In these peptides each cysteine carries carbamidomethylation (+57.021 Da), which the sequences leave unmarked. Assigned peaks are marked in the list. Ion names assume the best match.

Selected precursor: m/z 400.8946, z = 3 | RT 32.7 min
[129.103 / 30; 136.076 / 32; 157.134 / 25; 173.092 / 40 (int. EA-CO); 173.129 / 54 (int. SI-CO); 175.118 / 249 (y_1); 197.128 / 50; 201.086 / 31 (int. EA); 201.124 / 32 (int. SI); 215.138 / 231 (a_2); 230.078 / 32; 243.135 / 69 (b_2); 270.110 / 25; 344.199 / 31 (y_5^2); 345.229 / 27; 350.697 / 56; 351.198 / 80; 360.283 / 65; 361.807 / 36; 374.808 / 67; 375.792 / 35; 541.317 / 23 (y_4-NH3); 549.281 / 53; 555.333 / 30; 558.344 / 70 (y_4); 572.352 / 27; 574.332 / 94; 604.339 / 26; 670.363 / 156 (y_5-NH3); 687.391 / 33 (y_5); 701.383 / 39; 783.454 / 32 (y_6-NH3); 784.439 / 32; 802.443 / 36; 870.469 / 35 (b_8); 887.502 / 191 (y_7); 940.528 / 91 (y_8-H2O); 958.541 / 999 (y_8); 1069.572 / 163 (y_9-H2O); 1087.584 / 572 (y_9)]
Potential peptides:
1. LEASIENLRR - 99%
PTMs: none
Chemical formula: C50H89N17O17
Explained intensity: 78%
Backbone bonds with an ion: 7 of 9
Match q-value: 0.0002
Protein: Ras GTPase-activating-like protein IQGAP2 (IQGAP2, Q13576)
Protein positions: 1044-1053
Organism: Homo sapiens
Neutral mass: 1199.662 Da

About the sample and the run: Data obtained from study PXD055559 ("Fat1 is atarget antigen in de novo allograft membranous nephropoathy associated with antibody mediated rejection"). This one is from Homo sapiens. Sample conditions: material: kidney allograft glomeruli (laser-microdissected, FFPE). Cleavage enzyme: trypsin. The peptides were measured on Q Exactive.